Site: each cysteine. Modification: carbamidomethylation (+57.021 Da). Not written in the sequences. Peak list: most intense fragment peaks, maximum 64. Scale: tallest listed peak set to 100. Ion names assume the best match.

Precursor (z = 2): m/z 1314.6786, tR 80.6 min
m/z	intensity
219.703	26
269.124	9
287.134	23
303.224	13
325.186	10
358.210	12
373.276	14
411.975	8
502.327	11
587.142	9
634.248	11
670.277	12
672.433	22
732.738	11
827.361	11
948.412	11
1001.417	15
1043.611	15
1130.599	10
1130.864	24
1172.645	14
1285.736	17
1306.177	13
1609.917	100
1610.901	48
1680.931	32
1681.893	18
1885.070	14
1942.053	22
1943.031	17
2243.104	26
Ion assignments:
269.124 b3-H2O
287.134 b3
325.186 internal PNI
373.276 y3
502.327 y4
670.277 b7-NH3
672.433 y6
948.412 b10
1001.417 b11-H2O
1043.611 y9
1172.645 y10
1285.736 y11
1306.177 precursor-NH3(2+)
1609.917 y14
1680.931 y15
1885.070 y17
1942.053 y18
Ranked matches:
1. ATNVGDEGGFAPNILENKEGLELLK | 90%
Formula: C115H186N30O40
Theoretical neutral mass: 2627.3443 Da
Explained intensity: 59%
Bond coverage: 11 of 24
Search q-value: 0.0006
From protein: Alpha-enolase (ENO1, P06733)
Location: 204-228
Taxon: Homo sapiens
Specificity: one end was not made by the enzyme

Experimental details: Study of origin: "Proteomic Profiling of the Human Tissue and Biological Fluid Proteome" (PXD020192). Derived from Homo sapiens. Experimental condition: material: medulla oblongata; clinical group: normal. Digestion: trypsin. MS2 spectra: HCD, acquired on Q Exactive HF.